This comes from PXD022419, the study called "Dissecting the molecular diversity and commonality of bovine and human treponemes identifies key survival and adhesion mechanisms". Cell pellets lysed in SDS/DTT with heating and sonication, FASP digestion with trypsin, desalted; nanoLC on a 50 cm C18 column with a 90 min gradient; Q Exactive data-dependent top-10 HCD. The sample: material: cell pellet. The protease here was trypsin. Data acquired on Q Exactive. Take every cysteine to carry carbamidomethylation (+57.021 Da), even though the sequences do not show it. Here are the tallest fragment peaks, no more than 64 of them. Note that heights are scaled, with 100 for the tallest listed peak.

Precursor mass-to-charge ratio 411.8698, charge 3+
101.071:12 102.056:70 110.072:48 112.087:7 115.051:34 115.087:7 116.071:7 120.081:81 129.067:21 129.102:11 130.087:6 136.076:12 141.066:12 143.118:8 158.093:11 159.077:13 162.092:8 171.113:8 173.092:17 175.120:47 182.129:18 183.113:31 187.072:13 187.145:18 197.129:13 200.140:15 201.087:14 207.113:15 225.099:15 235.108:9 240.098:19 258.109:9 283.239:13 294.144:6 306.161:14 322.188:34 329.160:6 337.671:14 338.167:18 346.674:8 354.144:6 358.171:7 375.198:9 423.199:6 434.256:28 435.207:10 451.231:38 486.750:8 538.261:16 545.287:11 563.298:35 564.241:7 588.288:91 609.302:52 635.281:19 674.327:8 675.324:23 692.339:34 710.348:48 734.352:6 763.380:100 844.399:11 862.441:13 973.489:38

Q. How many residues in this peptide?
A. Its length is 11 residues.

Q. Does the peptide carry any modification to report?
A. No modification to report.

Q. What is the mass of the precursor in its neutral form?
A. It comes to 1232.588 Da, via (m/z − 1.00728) × 3.

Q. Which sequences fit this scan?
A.
1. GGEQVAEEMRK: 99%

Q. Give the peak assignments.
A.
- y(3), 434.256
- y(4), 563.298
- y(5), 692.339
- y(5)^2+, 346.674
- y(6), 763.380
- y(7), 862.441
- b(2), 115.051
- y(1)-H2O, 129.102
- y(1)-NH3, 130.087
- y(4)-H2O, 545.287
- y(5)-H2O, 674.327
- y(5)-NH3, 675.324
- y(5)-H2O^2+, 337.671
- y(5)-NH3^2+, 338.167
- y(8)-NH3, 973.489
- y(8)-H2O^2+, 486.750
- b(4)-H2O, 354.144
- imm(Q), 101.071
- imm(E), 102.056
- imm(R-NH3), 112.087

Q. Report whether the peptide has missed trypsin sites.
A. 1 missed: after R10.